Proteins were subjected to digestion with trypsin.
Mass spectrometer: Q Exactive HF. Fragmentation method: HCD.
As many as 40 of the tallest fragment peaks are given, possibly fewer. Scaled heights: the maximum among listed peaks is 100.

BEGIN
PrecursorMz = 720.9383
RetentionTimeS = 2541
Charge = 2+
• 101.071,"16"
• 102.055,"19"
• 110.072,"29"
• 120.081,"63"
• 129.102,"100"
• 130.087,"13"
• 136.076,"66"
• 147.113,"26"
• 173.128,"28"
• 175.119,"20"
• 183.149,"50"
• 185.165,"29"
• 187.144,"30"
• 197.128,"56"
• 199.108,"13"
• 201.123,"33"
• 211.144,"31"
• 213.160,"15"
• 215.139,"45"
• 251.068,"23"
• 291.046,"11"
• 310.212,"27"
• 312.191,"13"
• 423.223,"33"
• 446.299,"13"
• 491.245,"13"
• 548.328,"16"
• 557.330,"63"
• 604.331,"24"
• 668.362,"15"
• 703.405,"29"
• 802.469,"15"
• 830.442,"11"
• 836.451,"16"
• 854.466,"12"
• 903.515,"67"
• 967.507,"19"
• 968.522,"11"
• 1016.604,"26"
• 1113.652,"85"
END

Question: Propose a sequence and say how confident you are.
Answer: LTLPLTDQISVIK [near certain]

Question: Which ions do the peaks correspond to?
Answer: immonium Q 101.07, y1-H2O+ 129.10, y1-NH3+ 130.09, y1+ 147.11, a2+ 187.14, b2-H2O+ 197.13, b2+ 215.14, b3-H2O+ 310.21, int. TLP 312.19, y4+ 446.30, y10-H2O++ 548.33, y10++ 557.33, int. PLTDQI 668.36, y7+ 802.47, y8+ 903.52, y9+ 1016.60, y10+ 1113.65

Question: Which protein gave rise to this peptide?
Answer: Splicing factor 3A subunit 1 (pdam_00006936, A0A3M6U9R5, Pocillopora damicornis), residues 653 to 665 (shared; other genes: 1).

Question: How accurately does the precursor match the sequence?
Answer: The computed m/z is 720.9372; the error is therefore +1.5 ppm.